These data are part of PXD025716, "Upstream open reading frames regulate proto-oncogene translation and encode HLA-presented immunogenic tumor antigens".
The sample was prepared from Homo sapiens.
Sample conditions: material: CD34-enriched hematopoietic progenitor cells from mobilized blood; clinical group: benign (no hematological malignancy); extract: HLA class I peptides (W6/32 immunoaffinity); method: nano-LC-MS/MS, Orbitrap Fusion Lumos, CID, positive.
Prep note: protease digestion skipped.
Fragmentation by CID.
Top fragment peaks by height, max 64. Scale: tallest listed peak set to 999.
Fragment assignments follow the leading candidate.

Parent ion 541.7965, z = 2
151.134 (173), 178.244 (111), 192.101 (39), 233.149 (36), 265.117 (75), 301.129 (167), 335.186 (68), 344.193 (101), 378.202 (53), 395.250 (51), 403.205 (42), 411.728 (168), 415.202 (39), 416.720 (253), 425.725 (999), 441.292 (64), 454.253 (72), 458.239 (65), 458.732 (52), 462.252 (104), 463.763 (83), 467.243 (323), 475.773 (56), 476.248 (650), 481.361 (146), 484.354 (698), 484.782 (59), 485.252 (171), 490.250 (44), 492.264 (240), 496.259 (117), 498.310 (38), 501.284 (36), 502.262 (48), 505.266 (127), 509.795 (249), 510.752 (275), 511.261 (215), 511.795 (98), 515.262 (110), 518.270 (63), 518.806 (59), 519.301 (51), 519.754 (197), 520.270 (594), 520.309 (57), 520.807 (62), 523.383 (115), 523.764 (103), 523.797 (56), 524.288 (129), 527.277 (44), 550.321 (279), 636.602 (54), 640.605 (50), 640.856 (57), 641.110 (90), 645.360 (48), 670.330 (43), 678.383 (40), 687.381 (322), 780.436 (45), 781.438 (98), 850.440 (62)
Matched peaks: 233.149 = y2, 335.186 = b6-H2O²⁺, 344.193 = b6²⁺, 378.202 = y3-H2O, 395.250 = b4-H2O, 416.720 = b7-H2O²⁺, 425.725 = b7²⁺, 467.243 = b8-H2O²⁺, 476.248 = b8²⁺, 515.262 = y4-H2O, 550.321 = b5, 670.330 = y5, 687.381 = b6, 850.440 = b7
Leading candidate: GRKAHHYTI [0.99]
Modified residues: none | Theoretical neutral mass: 1081.5781 Da | From protein: Tyrosine-protein kinase SYK (SYK, P43405)